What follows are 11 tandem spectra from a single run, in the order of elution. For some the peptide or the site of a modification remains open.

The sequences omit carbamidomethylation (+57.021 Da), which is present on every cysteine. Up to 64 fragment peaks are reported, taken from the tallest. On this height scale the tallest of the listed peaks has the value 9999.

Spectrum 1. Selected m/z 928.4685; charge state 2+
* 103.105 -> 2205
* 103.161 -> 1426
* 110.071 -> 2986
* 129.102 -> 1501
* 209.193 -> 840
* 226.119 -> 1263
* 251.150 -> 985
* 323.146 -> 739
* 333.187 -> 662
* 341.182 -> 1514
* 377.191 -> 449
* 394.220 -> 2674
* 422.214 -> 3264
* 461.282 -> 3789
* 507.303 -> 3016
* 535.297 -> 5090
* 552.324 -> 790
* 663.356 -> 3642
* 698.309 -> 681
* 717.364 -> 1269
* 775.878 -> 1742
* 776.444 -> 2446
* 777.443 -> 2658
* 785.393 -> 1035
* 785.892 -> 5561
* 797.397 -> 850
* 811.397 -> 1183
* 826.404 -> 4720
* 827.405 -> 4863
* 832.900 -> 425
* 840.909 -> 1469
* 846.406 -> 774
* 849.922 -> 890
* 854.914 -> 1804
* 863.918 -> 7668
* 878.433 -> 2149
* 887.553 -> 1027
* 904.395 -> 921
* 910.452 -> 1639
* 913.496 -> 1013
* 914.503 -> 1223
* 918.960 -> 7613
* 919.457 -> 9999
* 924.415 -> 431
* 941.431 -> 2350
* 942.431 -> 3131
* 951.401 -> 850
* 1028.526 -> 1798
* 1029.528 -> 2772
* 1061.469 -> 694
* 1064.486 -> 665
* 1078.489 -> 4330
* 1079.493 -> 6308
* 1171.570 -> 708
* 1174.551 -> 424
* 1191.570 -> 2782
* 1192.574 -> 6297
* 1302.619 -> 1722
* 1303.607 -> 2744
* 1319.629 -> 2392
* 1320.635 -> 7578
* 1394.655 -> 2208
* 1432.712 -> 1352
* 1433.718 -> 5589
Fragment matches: y4 = 461.282 | y7 = 826.404 | y8 = 941.431 | y9 = 1078.489 | y10 = 1191.570 | y11 = 1319.629 | y12 = 1432.712 | y13++ = 785.393 | b4 = 422.214 | b5 = 535.297 | b6 = 663.356 | b7 = 776.444 | b8 = 913.496 | b9 = 1028.526 | y9-NH3 = 1061.469 | y10-NH3 = 1174.551 | y14-NH3++ = 840.909 | a2 = 129.102 | a4 = 394.220 | a5 = 507.303 | int. GQH = 323.146 | imm. H = 110.071 | b7 iso1 = 777.443 | y13++ iso1 = 785.892 | y7 iso1 = 827.405 | b8 iso1 = 914.503 | y8 iso1 = 942.431 | b9 iso1 = 1029.528 | y9 iso1 = 1079.493 | y10 iso1 = 1192.574 | y11 iso1 = 1320.635 | y12 iso1 = 1433.718
Proposed sequence: VGQHLQLHDSYDRASK isolated at M+2
ID confidence: almost certain, 99%

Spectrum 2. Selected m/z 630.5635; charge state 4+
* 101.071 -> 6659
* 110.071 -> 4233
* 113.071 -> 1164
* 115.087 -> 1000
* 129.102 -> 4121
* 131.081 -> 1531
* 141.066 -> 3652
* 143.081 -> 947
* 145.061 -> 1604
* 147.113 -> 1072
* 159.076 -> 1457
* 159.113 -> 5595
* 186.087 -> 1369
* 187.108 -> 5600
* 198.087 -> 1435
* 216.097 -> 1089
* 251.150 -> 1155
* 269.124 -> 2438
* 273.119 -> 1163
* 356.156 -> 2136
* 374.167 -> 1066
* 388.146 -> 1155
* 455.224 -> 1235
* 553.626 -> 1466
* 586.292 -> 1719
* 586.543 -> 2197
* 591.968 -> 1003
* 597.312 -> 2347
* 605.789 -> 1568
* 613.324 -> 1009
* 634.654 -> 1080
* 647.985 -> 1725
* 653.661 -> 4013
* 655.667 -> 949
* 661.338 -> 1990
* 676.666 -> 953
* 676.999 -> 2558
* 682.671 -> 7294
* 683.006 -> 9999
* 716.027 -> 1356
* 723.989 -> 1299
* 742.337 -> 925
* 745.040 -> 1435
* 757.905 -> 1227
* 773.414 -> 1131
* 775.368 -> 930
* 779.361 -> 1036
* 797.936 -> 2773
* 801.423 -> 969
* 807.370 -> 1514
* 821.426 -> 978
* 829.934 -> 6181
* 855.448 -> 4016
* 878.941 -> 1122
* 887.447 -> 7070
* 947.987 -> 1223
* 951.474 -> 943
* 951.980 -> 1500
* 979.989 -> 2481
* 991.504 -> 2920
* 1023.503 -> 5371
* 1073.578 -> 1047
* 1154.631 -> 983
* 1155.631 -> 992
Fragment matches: y1 = 147.113 | y13++ = 757.905 | y14++ = 801.423 | y15++ = 829.934 | y15+++ = 553.626 | y16++ = 887.447 | y16+++ = 591.968 | y17++ = 951.474 | y17+++ = 634.654 | y18++ = 979.989 | y18+++ = 653.661 | y19++ = 1023.503 | y19+++ = 682.671 | b2 = 159.076 | b4 = 374.167 | y1-H2O = 129.102 | y15-CH4SO++ = 797.936 | y15-NH3++ = 821.426 | y16-CH4SO++ = 855.448 | y16-NH3++ = 878.941 | y18-CH4SO++ = 947.987 | y19-CH4SO++ = 991.504 | b2-H2O = 141.066 | b3-H2O = 269.124 | b4-H2O = 356.156 | b5-H2O = 455.224 | a2 = 131.081 | int. SGQ = 273.119 | int. SGQD = 388.146 | imm. Q = 101.071 | y19+++ iso1 = 683.006 | y17++ iso1 = 951.980
Proposed sequence: GTQSVSGQDGSSQRPTPTRIPM(+15.99)SK isolated at M+1
ID confidence: highly likely, 85%

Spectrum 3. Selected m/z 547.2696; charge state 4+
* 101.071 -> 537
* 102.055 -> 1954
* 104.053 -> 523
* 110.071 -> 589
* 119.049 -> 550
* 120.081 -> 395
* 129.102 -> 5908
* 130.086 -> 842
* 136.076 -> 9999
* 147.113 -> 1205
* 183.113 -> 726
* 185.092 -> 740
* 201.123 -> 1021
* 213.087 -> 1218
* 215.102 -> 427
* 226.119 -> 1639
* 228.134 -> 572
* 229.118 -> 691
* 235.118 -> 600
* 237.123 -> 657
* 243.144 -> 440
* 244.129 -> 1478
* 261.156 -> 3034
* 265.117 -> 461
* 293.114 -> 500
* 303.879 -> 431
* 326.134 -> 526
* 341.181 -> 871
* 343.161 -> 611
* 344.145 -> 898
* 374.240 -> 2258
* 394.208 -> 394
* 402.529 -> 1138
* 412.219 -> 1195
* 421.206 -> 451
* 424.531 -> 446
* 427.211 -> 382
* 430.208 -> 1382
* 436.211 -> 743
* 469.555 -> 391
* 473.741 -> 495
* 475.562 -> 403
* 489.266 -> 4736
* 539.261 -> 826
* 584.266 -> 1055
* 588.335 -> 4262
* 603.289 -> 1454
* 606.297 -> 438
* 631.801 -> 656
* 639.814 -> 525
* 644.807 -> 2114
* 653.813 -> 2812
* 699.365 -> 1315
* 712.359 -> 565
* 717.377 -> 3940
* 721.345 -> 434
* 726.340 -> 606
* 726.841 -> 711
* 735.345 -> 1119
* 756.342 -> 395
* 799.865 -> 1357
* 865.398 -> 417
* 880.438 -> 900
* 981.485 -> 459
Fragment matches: y1 = 147.113 | y2 = 261.156 | y3 = 374.240 | y4 = 489.266 | y5 = 588.335 | y6 = 717.377 | y7 = 880.438 | y8 = 981.485 | b2 = 213.087 | b3 = 341.181 | b4 = 412.219 | b6 = 584.266 | b7 = 712.359 | b9++ = 473.741 | b10++ = 539.261 | b11++ = 603.289 | b11+++ = 402.529 | b12++ = 653.813 | b12+++ = 436.211 | b13++ = 735.345 | b14++ = 799.865 | y1-H2O = 129.102 | y1-NH3 = 130.086 | y2-H2O = 243.144 | y2-NH3 = 244.129 | y6-H2O = 699.365 | b4-H2O = 394.208 | b5-H2O++ = 226.119 | b12-H2O++ = 644.807 | b13-H2O++ = 726.340 | a2 = 185.092 | int. EV-CO = 201.123 | int. VD = 215.102 | int. LN = 228.134 | int. EV = 229.118 | int. PH = 235.118 | int. TY-CO = 237.123 | int. TY = 265.117 | int. YE = 293.114 | int. EVD-H2O = 326.134 | int. DLN = 343.161 | int. EVD = 344.145 | imm. Q = 101.071 | imm. E = 102.055 | imm. M = 104.053 | imm. H = 110.071 | imm. Y = 136.076 | b13-H2O++ iso1 = 726.841
Proposed sequence: PDKAGDKPHMQTYEVDLNK
ID confidence: almost certain, 99%

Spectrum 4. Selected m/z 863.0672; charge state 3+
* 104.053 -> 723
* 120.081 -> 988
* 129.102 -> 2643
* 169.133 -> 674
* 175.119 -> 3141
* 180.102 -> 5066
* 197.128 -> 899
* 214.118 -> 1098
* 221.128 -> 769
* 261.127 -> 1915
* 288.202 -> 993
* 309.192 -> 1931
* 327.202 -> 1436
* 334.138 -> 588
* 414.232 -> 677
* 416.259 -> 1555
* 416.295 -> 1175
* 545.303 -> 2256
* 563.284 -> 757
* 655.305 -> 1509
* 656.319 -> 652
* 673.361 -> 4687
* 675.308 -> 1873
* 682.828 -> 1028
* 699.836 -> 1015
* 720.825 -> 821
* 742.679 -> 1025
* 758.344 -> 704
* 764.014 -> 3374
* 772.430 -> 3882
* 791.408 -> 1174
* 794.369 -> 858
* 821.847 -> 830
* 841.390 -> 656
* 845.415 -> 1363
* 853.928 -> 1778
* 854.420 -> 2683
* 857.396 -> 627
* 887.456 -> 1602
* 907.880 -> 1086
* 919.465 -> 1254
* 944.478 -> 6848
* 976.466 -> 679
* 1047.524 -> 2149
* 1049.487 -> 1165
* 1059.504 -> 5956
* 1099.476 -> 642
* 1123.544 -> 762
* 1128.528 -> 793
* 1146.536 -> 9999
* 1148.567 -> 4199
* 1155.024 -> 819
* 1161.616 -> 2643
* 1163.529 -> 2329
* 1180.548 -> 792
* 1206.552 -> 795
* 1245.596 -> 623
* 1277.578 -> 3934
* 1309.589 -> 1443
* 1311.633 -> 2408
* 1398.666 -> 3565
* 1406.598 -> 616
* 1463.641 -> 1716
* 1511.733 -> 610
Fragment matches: y1 = 175.119 | y2 = 288.202 | y3 = 416.259 | y4 = 545.303 | y5 = 673.361 | y6 = 772.430 | y7 = 887.456 | y8 = 944.478 | y9 = 1059.504 | y10 = 1146.536 | y11 = 1277.578 | y13 = 1463.641 | y19++ = 1099.476 | y20++ = 1163.529 | b2 = 261.127 | b8 = 976.466 | b9 = 1123.544 | b11++ = 655.305 | b12++ = 720.825 | b14++ = 821.847 | b16++ = 907.880 | y10-H2O = 1128.528 | y20-NH3++ = 1155.024 | b2-CH4SO = 197.128 | int. FGE = 334.138 | imm. M = 104.053 | imm. F = 120.081
Proposed sequence: LM(+15.99)KDNKETFGEMSDGDVQEQLR isolated at M+1
ID confidence: almost certain, 99%

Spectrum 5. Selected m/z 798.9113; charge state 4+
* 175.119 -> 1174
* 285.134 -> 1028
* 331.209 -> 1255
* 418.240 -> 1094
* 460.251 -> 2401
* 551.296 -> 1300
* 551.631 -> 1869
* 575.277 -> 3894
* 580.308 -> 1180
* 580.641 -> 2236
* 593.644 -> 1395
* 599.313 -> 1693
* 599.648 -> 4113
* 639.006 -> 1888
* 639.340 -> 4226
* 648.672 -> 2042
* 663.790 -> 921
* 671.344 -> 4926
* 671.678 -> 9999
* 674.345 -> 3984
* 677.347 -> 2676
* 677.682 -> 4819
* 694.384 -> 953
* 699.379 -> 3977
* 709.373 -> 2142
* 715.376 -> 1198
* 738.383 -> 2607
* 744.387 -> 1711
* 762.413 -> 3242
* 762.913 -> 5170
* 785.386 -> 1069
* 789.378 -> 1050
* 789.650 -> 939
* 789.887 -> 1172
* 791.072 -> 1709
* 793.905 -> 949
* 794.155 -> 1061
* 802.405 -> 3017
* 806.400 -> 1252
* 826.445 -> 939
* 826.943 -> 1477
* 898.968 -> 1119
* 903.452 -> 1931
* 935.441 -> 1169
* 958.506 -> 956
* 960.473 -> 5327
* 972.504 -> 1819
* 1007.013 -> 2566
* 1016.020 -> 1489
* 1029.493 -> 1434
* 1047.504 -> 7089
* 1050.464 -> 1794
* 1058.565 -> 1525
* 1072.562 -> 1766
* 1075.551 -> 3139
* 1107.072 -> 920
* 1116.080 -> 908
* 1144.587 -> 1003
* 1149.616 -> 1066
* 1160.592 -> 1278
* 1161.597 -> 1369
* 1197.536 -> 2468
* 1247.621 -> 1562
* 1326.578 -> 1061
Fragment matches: y1 = 175.119 | y3 = 331.209 | y4 = 460.251 | y5 = 575.277 | y6 = 674.345 | y7 = 802.405 | y8 = 903.452 | y9 = 960.473 | y10 = 1047.504 | y11 = 1160.592 | y12 = 1247.621 | b13++ = 694.384 | b14++ = 762.913 | b15++ = 826.943 | b15+++ = 551.631 | b16+++ = 580.641 | b17++ = 898.968 | b17+++ = 599.648 | b18++ = 972.504 | b18+++ = 648.672 | b19++ = 1016.020 | b19+++ = 677.682 | b20++ = 1072.562 | b20+++ = 715.376 | b21++ = 1116.080 | b21+++ = 744.387 | b22++ = 1144.587 | y7-NH3 = 785.386 | y10-H2O = 1029.493 | b19-H2O++ = 1007.013 | b21-H2O++ = 1107.072 | precursor-H2O++++ = 793.905 | precursor-NH3++++ = 794.155 | y11 iso1 = 1161.597
Proposed sequence: GSPTRPNPPVRN(+0.98)LHQSGFSLSGTQVDEGVR isolated at M+2
ID confidence: about even, 45%
Alternative assignments: GSPTRPN(+0.98)PPVRNLHQSGFSLSGTQVDEGVR isolated at M+2 - less likely, 35%; GSPTRPNPPVRNLHQ(+0.98)SGFSLSGTQVDEGVR isolated at M+2 - less likely, 10%

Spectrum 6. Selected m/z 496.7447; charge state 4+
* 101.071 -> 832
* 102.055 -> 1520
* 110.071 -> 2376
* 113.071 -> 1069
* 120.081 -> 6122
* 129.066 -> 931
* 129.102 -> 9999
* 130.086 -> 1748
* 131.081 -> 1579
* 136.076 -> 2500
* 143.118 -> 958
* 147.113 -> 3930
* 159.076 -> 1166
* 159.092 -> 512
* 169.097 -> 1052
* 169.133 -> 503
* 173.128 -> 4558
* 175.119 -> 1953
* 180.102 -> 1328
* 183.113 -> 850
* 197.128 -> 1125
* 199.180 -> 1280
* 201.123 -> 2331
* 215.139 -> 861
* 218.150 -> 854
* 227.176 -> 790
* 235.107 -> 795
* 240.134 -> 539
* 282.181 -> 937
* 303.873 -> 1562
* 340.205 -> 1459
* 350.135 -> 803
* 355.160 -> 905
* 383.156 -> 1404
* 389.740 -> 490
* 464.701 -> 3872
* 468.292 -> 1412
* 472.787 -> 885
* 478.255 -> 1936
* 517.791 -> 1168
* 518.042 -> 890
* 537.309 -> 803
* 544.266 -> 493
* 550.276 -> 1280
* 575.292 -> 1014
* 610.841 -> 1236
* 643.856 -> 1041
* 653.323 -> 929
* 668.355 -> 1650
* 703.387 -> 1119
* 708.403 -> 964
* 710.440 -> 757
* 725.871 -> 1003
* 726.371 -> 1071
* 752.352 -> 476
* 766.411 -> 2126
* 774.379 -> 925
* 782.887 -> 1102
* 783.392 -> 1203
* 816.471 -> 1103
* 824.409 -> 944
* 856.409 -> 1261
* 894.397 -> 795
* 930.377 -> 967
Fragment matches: y1 = 147.113 | y4 = 575.292 | y5 = 703.387 | y6 = 816.471 | y7++ = 472.787 | y8++ = 537.309 | y9++ = 610.841 | y10++ = 668.355 | y11++ = 725.871 | y12++ = 782.887 | y13++ = 856.409 | b2 = 159.076 | y1-H2O = 129.102 | y1-NH3 = 130.086 | y12-NH3++ = 774.379 | y13-CH4SO++ = 824.409 | a2 = 131.081 | imm. Q = 101.071 | imm. E = 102.055 | imm. F = 120.081 | imm. W = 159.092 | y11++ iso1 = 726.371 | y12++ iso1 = 783.392
Proposed sequence: ASLM(+15.99)NDDFEKIKNWQK isolated at M+1
ID confidence: more likely than not, 80%
Alternative assignments: ASLM(+15.99)N(+0.98)DDFEKIKNWQK - less likely, 10%

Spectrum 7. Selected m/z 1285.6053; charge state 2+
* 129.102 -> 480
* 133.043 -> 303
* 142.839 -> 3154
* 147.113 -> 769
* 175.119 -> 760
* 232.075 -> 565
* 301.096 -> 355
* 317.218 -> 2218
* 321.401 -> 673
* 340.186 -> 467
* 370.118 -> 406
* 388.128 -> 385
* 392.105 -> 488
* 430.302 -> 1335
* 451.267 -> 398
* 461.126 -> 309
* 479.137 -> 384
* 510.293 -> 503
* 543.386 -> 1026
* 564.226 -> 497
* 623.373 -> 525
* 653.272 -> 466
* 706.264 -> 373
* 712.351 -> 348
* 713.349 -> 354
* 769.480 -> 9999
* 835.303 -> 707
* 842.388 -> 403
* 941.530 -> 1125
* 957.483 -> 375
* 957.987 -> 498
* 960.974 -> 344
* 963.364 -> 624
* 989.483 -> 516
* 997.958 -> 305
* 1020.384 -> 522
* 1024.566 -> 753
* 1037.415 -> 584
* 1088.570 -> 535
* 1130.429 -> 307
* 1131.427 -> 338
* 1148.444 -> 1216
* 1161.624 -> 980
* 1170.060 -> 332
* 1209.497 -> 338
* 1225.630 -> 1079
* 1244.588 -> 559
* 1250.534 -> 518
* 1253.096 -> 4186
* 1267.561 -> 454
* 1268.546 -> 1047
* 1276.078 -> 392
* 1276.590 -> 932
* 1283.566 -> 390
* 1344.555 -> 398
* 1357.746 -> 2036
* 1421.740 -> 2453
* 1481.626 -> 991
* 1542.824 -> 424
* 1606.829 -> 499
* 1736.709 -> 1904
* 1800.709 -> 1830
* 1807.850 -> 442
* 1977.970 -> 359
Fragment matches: y1 = 147.113 | y3 = 317.218 | y4 = 430.302 | y5 = 543.386 | y7 = 769.480 | y9 = 941.530 | y10 = 1088.570 | y11 = 1225.630 | y13 = 1421.740 | y15 = 1606.829 | y18++ = 960.974 | y19 = 1977.970 | y19++ = 989.483 | b2 = 232.075 | b3 = 392.105 | b4 = 479.137 | b7 = 706.264 | b8 = 835.303 | b9 = 963.364 | b10 = 1020.384 | b11 = 1148.444 | b13 = 1344.555 | b14 = 1481.626 | b17 = 1800.709 | y1-H2O = 129.102 | y10-CH4SO = 1024.566 | y11-CH4SO = 1161.624 | y13-CH4SO = 1357.746 | y15-CH4SO = 1542.824 | y19-CH4SO++ = 957.483 | b4-H2O = 461.126 | b11-H2O = 1130.429 | b11-NH3 = 1131.427 | b17-CH4SO = 1736.709 | precursor-CH4SO++ = 1253.096 | precursor-H2O++ = 1276.078 | precursor-NH3++ = 1276.590 | int. PEL = 340.186 | int. PELLG = 510.293 | int. PELLGI = 623.373 | int. PVHM(+15.99)GD = 653.272 | imm. C(cam) = 133.043 | y19-CH4SO++ iso1 = 957.987
Proposed sequence: ACCSLGGEQGQPVHM(+15.99)GDPELLGIK isolated at M+1
ID confidence: highly likely, 90%

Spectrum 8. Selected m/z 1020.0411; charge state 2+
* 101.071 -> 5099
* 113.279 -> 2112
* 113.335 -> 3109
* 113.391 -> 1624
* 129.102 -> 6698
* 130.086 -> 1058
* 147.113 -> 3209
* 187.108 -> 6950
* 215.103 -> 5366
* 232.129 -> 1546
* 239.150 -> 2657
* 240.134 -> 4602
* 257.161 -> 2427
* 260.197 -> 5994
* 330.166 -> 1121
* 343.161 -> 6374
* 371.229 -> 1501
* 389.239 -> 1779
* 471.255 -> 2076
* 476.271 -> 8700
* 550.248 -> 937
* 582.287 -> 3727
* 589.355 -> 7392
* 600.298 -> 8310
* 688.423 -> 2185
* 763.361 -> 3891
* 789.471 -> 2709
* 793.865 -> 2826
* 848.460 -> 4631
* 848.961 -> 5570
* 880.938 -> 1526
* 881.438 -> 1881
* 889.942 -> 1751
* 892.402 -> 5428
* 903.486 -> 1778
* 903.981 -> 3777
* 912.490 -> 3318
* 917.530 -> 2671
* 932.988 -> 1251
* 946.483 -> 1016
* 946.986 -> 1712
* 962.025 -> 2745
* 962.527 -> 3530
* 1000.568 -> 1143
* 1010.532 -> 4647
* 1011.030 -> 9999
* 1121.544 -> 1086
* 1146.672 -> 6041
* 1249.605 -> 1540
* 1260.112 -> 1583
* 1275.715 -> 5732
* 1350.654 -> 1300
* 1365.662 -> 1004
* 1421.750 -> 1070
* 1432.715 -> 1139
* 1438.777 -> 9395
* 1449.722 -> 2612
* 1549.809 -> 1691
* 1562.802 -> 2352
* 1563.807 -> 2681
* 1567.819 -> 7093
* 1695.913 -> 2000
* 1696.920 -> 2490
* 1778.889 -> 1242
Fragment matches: y1 = 147.113 | y2 = 260.197 | y3 = 389.239 | y4 = 476.271 | y5 = 589.355 | y6 = 688.423 | y7 = 789.471 | y8 = 917.530 | y10 = 1146.672 | y11 = 1275.715 | y12 = 1438.777 | y13 = 1567.819 | y14 = 1695.913 | y14++ = 848.460 | y15++ = 912.490 | y16++ = 962.025 | b2 = 215.103 | b3 = 343.161 | b4 = 471.255 | b5 = 600.298 | b6 = 763.361 | b7 = 892.402 | b9 = 1121.544 | b10 = 1249.605 | b11 = 1350.654 | b12 = 1449.722 | b13 = 1562.802 | b15 = 1778.889 | b15++ = 889.942 | b16++ = 946.483 | y1-H2O = 129.102 | y1-NH3 = 130.086 | y3-H2O = 371.229 | y9-H2O = 1000.568 | y12-NH3 = 1421.750 | y13-H2O = 1549.809 | y15-H2O++ = 903.486 | y15-NH3++ = 903.981 | b5-H2O = 582.287 | b15-H2O++ = 880.938 | b15-NH3++ = 881.438 | a2 = 187.108 | precursor-H2O++ = 1010.532 | precursor-NH3++ = 1011.030 | int. QK = 257.161 | int. LSE = 330.166 | int. KEYE = 550.248 | imm. Q = 101.071 | y14++ iso1 = 848.961 | b16++ iso1 = 946.986 | y16++ iso1 = 962.527 | b13 iso1 = 1563.807 | y14 iso1 = 1696.920
Proposed sequence: DVQKEYEKTQTVLSELK isolated at M+1
ID confidence: almost certain, 99%

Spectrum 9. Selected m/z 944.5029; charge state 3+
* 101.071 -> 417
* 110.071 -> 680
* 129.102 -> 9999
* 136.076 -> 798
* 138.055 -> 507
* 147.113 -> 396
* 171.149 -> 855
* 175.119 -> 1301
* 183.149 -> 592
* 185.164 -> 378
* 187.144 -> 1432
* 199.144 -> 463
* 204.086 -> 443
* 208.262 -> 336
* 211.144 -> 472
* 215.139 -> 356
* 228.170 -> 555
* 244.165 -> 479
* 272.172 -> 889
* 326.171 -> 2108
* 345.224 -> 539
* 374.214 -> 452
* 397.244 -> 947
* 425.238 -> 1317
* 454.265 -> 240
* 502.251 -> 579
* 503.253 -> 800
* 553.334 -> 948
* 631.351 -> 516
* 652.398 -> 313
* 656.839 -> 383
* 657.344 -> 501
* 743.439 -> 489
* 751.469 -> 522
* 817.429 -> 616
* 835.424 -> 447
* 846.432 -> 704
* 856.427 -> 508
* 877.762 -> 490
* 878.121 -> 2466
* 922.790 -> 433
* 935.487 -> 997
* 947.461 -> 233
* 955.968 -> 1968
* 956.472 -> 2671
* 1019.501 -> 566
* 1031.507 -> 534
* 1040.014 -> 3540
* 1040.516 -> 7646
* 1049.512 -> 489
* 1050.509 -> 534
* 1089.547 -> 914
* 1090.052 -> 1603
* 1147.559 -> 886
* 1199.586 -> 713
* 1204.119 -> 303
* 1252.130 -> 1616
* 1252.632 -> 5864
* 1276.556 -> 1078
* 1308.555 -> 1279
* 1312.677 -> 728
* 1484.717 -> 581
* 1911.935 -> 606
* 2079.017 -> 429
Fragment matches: y1 = 175.119 | y3 = 374.214 | y4 = 503.253 | y5 = 631.351 | y6 = 817.429 | y10 = 1199.586 | y11 = 1312.677 | y11++ = 656.839 | y13 = 1484.717 | y17++ = 955.968 | y19 = 2079.017 | y19++ = 1040.014 | y20++ = 1089.547 | y23++ = 1252.130 | b2 = 199.144 | b6 = 652.398 | b7 = 751.469 | y17-NH3++ = 947.461 | y19-NH3++ = 1031.507 | a2 = 171.149 | int. PLD = 326.171 | int. PLDV = 425.238 | int. KPLD = 454.265 | imm. Q = 101.071 | imm. H = 110.071 | y11++ iso1 = 657.344 | y17++ iso1 = 956.472 | y19++ iso1 = 1040.516 | y20++ iso1 = 1090.052 | y23++ iso1 = 1252.632
Proposed sequence: VVKPLDVPAPSLEGDLGSTHWKEQAR isolated at M+2
ID confidence: almost certain, 99%

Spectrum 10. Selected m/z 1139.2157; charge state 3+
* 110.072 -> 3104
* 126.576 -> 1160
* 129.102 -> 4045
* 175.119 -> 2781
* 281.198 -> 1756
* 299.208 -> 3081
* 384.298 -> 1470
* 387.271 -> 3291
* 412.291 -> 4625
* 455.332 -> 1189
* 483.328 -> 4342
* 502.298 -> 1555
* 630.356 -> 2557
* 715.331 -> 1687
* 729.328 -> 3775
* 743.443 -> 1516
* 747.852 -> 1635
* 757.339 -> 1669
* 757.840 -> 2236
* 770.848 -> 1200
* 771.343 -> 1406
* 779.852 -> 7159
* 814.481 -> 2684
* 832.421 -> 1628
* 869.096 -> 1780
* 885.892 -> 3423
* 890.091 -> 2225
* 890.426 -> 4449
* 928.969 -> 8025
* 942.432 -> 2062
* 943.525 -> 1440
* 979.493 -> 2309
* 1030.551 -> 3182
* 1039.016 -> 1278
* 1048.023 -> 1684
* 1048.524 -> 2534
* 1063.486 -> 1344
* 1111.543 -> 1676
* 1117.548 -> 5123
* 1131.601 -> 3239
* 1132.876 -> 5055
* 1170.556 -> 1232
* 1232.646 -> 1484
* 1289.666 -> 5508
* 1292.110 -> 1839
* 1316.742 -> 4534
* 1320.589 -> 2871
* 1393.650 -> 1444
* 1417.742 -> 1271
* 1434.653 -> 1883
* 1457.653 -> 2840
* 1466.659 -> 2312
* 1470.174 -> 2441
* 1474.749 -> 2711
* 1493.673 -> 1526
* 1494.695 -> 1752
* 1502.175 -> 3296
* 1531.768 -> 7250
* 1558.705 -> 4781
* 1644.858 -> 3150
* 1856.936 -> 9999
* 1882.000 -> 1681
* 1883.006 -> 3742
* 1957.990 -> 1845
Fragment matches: y1 = 175.119 | y3 = 387.271 | y4 = 502.298 | y5 = 630.356 | y6 = 743.443 | y7 = 814.481 | y8 = 943.525 | y9 = 1030.551 | y10 = 1131.601 | y11 = 1232.646 | y12 = 1289.666 | y14 = 1474.749 | y15 = 1531.768 | y16 = 1644.858 | y18 = 1856.936 | y18++ = 928.969 | y19 = 1957.990 | y19++ = 979.493 | y20++ = 1048.023 | y22++ = 1170.556 | y24++ = 1292.110 | y27++ = 1466.659 | y28++ = 1502.175 | b3 = 299.208 | b4 = 412.291 | b5 = 483.328 | b8 = 832.421 | b12 = 1320.589 | b13 = 1457.653 | b13++ = 729.328 | b14 = 1558.705 | b14++ = 779.852 | b16++ = 885.892 | b17++ = 942.432 | b20++ = 1063.486 | y20-H2O++ = 1039.016 | y27-CH4SO++ = 1434.653 | y28-CH4SO++ = 1470.174 | y28-NH3++ = 1493.673 | b3-H2O = 281.198 | b13-CH4SO = 1393.650 | b14-CH4SO = 1494.695 | b14-H2O++ = 770.848 | b14-NH3++ = 771.343 | a4 = 384.298 | a5 = 455.332 | precursor-CH4SO+++ = 1117.548 | precursor-H2O+++ = 1132.876 | imm. H = 110.072 | y20++ iso1 = 1048.524
Proposed sequence: KAVLASM(+15.99)DNENMHTPDIGGQGTTSEAIQDVIR isolated at M+1
ID confidence: almost certain, 99%

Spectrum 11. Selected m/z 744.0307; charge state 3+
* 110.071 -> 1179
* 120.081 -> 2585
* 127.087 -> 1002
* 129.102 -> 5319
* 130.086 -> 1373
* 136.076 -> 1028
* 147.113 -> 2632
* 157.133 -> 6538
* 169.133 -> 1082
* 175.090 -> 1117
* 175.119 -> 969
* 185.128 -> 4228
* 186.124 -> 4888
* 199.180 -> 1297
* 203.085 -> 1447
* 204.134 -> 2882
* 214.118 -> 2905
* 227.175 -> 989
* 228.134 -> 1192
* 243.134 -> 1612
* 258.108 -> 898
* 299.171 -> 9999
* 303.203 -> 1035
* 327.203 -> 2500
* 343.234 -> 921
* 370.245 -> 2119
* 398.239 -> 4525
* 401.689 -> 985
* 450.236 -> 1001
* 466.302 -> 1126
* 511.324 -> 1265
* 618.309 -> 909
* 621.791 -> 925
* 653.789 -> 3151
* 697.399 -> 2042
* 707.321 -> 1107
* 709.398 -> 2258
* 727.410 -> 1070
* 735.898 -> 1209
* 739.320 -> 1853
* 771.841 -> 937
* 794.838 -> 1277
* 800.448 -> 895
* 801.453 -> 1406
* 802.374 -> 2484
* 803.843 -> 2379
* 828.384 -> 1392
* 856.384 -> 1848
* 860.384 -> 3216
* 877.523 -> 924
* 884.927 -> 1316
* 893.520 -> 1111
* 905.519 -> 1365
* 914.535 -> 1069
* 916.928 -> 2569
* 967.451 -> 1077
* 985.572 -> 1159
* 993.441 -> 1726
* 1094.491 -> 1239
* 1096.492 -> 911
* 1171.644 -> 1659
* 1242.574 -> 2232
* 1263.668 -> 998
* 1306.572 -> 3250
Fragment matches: y1 = 147.113 | y2 = 204.134 | y3 = 303.203 | y4 = 450.236 | y7 = 856.384 | y8 = 993.441 | y9 = 1094.491 | y11 = 1306.572 | y11++ = 653.789 | y13++ = 739.320 | y14++ = 803.843 | y15++ = 860.384 | y16++ = 916.928 | b2 = 185.128 | b3 = 299.171 | b4 = 398.239 | b5 = 511.324 | y1-H2O = 129.102 | y1-NH3 = 130.086 | y2-H2O = 186.124 | y11-CH4SO = 1242.574 | y11-CH4SO++ = 621.791 | y13-CH4SO++ = 707.321 | y14-CH4SO++ = 771.841 | y14-H2O++ = 794.838 | y15-CH4SO++ = 828.384 | y16-CH4SO++ = 884.927 | a2 = 157.133 | a4 = 370.245 | int. LL-CO = 199.180 | int. NV = 214.118 | int. LL = 227.175 | int. IN = 228.134 | int. LE = 243.134 | int. INV = 327.203 | imm. H = 110.071
Proposed sequence: AINVLLEGNPDTHSW(+3.99)EM(+15.99)VGK
ID confidence: highly likely, 85%

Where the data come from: Taxon: Homo sapiens. Sample details: material: right atrium biopsy; clinical group: mitral valve regurgitation; fraction: 11. Proteins were proteolysed with trypsin. Tandem mass spectra were obtained on Q Exactive by means of HCD fragmentation.